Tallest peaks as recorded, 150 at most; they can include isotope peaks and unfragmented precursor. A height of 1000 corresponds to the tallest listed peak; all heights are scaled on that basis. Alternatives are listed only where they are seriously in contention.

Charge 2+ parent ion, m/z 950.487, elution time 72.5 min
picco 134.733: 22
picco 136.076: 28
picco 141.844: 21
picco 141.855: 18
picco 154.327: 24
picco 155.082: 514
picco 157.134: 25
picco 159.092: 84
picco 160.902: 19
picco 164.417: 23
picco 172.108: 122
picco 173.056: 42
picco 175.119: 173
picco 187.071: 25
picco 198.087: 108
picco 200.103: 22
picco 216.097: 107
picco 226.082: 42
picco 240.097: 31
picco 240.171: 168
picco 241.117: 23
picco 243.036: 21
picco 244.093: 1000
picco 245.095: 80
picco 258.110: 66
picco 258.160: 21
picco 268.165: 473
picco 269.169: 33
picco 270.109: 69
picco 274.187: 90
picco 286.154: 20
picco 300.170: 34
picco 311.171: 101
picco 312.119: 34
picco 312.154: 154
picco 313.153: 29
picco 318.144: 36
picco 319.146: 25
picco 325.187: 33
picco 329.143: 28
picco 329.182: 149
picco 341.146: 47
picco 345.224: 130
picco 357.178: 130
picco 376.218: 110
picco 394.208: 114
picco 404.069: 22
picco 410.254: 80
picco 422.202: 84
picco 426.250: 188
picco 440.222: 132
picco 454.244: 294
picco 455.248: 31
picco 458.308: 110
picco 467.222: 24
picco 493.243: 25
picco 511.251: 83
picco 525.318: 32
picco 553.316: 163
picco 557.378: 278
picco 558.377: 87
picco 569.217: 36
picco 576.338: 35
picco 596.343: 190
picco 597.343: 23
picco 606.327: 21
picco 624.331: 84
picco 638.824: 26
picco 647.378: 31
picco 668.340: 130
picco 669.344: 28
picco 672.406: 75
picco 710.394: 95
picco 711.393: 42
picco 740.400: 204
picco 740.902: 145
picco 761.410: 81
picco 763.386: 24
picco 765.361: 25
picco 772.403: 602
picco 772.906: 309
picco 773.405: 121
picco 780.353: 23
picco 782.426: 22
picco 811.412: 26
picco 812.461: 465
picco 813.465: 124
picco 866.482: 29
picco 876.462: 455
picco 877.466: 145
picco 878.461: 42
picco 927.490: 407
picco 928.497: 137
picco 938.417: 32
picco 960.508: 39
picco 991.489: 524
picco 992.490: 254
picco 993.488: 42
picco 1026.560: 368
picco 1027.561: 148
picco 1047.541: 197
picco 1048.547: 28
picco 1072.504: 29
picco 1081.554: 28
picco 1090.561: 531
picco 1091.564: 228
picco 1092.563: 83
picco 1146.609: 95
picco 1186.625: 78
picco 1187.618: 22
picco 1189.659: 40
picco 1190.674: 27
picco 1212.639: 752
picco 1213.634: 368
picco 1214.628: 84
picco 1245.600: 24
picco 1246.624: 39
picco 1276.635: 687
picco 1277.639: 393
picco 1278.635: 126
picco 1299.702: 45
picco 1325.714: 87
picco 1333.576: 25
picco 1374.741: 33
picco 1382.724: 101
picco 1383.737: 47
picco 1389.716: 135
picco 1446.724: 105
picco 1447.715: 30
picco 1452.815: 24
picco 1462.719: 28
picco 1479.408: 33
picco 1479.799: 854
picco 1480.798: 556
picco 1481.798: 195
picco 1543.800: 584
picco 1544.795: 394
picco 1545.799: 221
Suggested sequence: GDALPGIWVDGM[Oxidation]DVLAVR (prob. 99%)
PTMs: oxidation on M12
Share of listed intensity explained: 81%
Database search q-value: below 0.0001
Observed mass: 1898.959 Da
Stretches of unproven order: G1-D2, P5-G6, G11-M12
Annotation:
| m/z | ion |
|---|---|
| 244.093 | b3 |
| 1479.799 | y14-CH4SO |
| 1212.639 | y11-CH4SO |
| 1276.635 | y11 |
| 772.403 | y14++ |
| 1543.800 | y14 |
| 1480.798 | y14-CH4SO 13C |
| 1090.561 | y10 |
| 991.489 | y9 |
| 155.082 | int. PG |
| 268.165 | int. LPG |
| 812.461 | y8-CH4SO |
| 876.462 | y8 |
| 927.490 | y9-CH4SO |
| 1544.795 | y14 13C |
| 1277.639 | y11 13C |
| 1213.634 | y11-CH4SO 13C |
| 1026.560 | y10-CH4SO |
| 772.906 | y14++ 13C |
| 454.244 | int. PGIW |
| 557.378 | y5 |
| 992.490 | y9 13C |
| 1091.564 | y10 13C |
| 1545.799 | y14 13C2 |
| 740.400 | y14-CH4SO++ |
| 1481.798 | y14-CH4SO 13C2 |
| 596.343 | a7 |
| 175.119 | y1 |
| 553.316 | int. PGIWV |
| 329.182 | a4 |
| 1027.561 | y10-CH4SO 13C |
| 877.466 | y8 13C |
| 740.902 | y14-CH4SO++ 13C |
| 928.497 | y9-CH4SO 13C |
| 1389.716 | y12 |
| 668.340 | int. PGIWVD |
| 357.178 | b4 |
| 345.224 | y3 |
| 1278.635 | y11 13C2 |
| 813.465 | y8-CH4SO 13C |
| 773.405 | y14++ 13C2 |
| 458.308 | y4 |
| 216.097 | a3 |
| 274.187 | y2 |
| 1325.714 | y12-CH4SO |
| 558.377 | y5 13C |
| 624.331 | b7 |
| 1214.628 | y11-CH4SO 13C2 |
| 159.092 | Imm-W |
| 1092.563 | y10 13C2 |
| 511.251 | b6 |
| 245.095 | b3 13C |
| 672.406 | y6 |
| 173.056 | b2 |
| 993.488 | y9 13C2 |
| 226.082 | b3-H2O |
| 300.170 | int. IW |
| 269.169 | int. LPG 13C |
| 455.248 | int. PGIW 13C |
| 669.344 | int. PGIWVD 13C |
| 638.824 | y11++ |
| 187.071 | int. DA |
| 493.243 | b6-H2O |
| 597.343 | a7 13C |
| 258.160 | int. WV-CO |
| 606.327 | b7-H2O |
| 286.154 | int. WV |
Probable second peptide in the scan: QAEQELADAHEQLNEVSAQNASISAAK/3 at m/z 951.46, with b2 200.103, y4 376.218, y6 576.338, y7 647.378, y10 960.508, y11 1047.541, y12 1146.609

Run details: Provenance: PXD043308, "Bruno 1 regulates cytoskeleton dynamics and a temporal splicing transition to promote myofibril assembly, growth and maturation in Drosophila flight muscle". Sample origin: Drosophila melanogaster. Recorded for this sample: material: flight muscle. Protein digestion was performed with trypsin. The spectra come from Q Exactive HF, and fragmentation was by HCD.